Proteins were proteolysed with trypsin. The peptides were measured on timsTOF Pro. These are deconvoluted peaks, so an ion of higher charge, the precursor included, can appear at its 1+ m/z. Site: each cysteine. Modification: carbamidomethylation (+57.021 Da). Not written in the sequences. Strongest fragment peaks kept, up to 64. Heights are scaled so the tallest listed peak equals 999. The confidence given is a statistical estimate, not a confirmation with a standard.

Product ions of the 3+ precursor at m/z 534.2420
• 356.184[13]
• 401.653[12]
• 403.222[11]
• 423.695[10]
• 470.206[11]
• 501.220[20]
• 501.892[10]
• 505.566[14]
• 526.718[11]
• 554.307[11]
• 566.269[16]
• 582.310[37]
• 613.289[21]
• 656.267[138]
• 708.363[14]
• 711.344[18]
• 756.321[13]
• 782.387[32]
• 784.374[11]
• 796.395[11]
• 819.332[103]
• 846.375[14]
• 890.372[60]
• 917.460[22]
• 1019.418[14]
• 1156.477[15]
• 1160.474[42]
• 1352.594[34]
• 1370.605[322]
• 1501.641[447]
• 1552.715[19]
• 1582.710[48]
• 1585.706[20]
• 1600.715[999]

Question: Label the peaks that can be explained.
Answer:
* 470.206 = y3
* 656.267 = y5
* 819.332 = y6
* 890.372 = y7
* 1019.418 = y8
* 1156.477 = y9
* 1370.605 = y10
* 1501.641 = y11
* 501.220 = y11(3+)
* 582.310 = b4
* 711.344 = b5
* 356.184 = b5(2+)
* 782.387 = b6
* 566.269 = b9(2+)
* 401.653 = y6-NH3(2+)
* 1352.594 = y10-H2O
* 1600.715 = p

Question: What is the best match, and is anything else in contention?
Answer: {"VMK[hydroxyisobutyryl]HEAYGECYK": "85%"}